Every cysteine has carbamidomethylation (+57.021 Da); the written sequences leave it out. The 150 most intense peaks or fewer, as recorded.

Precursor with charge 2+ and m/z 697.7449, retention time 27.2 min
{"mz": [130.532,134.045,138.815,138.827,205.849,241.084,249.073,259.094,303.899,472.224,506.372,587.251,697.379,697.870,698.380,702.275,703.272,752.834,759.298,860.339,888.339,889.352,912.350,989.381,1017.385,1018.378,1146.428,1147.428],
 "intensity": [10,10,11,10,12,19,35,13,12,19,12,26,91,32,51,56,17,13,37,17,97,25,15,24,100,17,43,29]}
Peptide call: RDAEDDGEEEDD
Match confidence: 99%
Also possible: none
Modifications: none | Molecular formula: C51H75N15O31 | Share of listed intensity explained: 59% | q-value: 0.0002 | Protein's organism: Homo sapiens | Measured neutral mass: 1393.475 Da | Order not shown by the fragments: R1-E4
Assigned peaks: y1 at 134.045 | int(EE-H2O) at 241.084 | y2 at 249.073 | int(EE) at 259.094 | b4 at 472.224 | b5 at 587.251 | b6 at 702.275 | b6 13C at 703.272 | b7 at 759.298 | b8 at 888.339 | b9 at 1017.385 | b10 at 1146.428 | b10 13C at 1147.428

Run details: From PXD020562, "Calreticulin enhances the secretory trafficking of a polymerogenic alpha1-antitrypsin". Sample from Homo sapiens. Sample conditions: strain: Huh7.5; material: hepatoma cells; treatment: transfected with eYFP-ATZ; extract: GFP-Trap pull-down of eYFP-ATZ. Cleaved with trypsin. Note that fragmentation was by HCD.